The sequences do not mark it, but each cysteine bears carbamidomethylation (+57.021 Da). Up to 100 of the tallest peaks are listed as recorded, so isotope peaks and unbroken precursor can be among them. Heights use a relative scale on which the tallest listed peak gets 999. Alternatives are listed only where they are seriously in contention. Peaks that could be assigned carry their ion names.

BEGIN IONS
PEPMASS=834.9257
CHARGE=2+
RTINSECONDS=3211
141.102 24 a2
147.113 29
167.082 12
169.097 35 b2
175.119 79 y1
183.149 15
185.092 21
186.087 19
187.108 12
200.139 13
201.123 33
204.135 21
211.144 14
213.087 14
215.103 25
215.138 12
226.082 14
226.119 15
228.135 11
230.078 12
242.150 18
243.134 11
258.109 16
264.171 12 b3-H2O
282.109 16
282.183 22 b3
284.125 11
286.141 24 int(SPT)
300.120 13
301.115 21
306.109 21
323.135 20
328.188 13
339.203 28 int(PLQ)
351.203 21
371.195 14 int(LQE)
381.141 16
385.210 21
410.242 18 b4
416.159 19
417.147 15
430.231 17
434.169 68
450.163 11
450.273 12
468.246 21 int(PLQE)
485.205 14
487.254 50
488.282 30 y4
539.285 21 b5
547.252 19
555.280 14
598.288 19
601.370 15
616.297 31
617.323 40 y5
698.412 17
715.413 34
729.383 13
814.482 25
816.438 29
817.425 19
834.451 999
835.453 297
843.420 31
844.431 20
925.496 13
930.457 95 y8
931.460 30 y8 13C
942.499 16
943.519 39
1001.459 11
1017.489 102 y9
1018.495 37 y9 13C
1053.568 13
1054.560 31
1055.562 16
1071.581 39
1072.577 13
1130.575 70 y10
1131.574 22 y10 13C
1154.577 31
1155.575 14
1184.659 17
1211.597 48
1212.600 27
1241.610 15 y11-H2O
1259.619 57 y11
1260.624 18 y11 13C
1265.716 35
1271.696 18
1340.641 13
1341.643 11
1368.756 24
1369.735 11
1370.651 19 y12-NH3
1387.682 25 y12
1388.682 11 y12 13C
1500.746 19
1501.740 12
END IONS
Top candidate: APLQELSPTDEEALR
How sure: firm
Modifications: none
Formula: C71H117N19O27
Precursor mass error: +0.1 ppm
Bonds covered: 9 of 14
Taxon: Zalophus californianus
Stretches of unproven order: A1-P2, P8-D10, E12-L14
Apparently also in the isolation window: ANDPSLQEVNLNNIK [z=2] - 147.11 y1, 186.09 b2, 301.12 b3, 485.21 b5, 598.29 b6, 601.37 y5, 715.41 y6, 814.48 y7, 943.52 y8, 1071.58 y9, 1271.70 y11, 1368.76 y12

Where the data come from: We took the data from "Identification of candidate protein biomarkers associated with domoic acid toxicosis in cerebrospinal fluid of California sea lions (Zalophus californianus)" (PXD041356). Origin (species): Zalophus californianus. Experimental condition: material: cerebrospinal fluid; setting: stranded animals in rehabilitation, collected post-mortem. Digest: trypsin. Acquisition was done on Orbitrap Fusion Lumos.